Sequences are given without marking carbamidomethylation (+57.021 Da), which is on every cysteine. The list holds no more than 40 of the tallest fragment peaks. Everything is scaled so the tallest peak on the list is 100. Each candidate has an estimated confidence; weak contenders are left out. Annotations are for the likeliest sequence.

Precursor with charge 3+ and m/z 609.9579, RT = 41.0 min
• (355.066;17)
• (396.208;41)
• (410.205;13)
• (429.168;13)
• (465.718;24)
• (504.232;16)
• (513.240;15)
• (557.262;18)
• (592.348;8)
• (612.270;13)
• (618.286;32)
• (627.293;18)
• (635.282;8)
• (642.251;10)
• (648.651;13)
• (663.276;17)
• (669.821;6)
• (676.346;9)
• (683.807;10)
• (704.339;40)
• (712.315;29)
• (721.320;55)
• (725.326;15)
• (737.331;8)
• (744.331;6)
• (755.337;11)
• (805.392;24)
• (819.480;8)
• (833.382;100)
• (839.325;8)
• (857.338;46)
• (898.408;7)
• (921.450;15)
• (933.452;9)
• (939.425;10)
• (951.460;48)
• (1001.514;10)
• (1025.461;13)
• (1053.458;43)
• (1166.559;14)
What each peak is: 557.26 -> b5; 704.34 -> b6 +F; 857.34 -> b7 +E[Cation:Al]; 429.17 -> b7 2+; 1053.46 -> b9 +PV; 627.29 -> b11 2+ +LS; 839.33 -> b7-H2O; 618.29 -> b11-H2O 2+; 683.81 -> b12-H2O 2+; 676.35 -> a6; 1025.46 -> a9
Candidates:
* GIDRDFEPVLSMTPLN and an aluminium ion in place of three protons (+23.958 Da), position not fixed by the fragments (40%)
* something else (60%)
Precursor neutral mass: 1826.852 Da

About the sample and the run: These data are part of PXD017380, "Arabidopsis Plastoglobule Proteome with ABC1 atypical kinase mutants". The biological material was derived from Arabidopsis thaliana. Experimental condition: strain: Col-0; time: 2.5 weeks growth; medium: soil, 16 hour photoperiod. Cleavage enzyme: trypsin. Acquisition was done on Q Exactive.